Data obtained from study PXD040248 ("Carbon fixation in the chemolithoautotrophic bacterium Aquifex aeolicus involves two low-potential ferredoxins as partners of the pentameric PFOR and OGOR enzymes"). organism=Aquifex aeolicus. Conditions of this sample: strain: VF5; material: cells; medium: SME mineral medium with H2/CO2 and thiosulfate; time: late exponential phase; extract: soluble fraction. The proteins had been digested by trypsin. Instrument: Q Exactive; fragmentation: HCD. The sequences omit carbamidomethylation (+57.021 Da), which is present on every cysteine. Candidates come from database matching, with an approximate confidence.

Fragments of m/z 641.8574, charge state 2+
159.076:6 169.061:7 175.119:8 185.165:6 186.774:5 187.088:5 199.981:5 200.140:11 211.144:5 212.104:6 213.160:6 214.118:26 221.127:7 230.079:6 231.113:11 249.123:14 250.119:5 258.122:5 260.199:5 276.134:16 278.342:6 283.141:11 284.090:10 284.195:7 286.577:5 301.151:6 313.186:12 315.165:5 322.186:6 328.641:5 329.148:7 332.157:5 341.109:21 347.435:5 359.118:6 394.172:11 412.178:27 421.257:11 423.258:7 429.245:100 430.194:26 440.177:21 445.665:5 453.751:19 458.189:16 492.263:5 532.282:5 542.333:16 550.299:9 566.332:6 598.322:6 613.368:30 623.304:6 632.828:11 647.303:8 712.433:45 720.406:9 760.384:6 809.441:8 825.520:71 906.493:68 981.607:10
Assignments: y4+ at 429.245, y8+ at 825.520, y7+ at 712.433, y6+ at 613.368, a5+ at 430.194, b4-H2O+ at 341.109, b5-H2O+ at 440.177, y5+ at 542.333, b5+ at 458.189, internal PNA at 283.141, y2-H2O+ at 200.140, y10+ at 981.607, b3-H2O+ at 284.090, internal GDGV at 329.148, b2-H2O+ at 169.061, internal IVA at 284.195, internal PN at 212.104, internal GDG at 230.079, a2+ at 159.076, internal VI at 213.160, internal VI-CO at 185.165, b4+ at 359.118, internal LP at 211.144, y3-NH3+ at 315.165
Best match: EGDGVIVALPNAK (confidence 0.90)
PTMs: none
Chemical formula: C56H95N15O19
Theoretical neutral mass: 1281.6929 Da
Error: +5.7 ppm
Matched intensity: 54%
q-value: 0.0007
Stretches of unproven order: E1-D3, P10-K13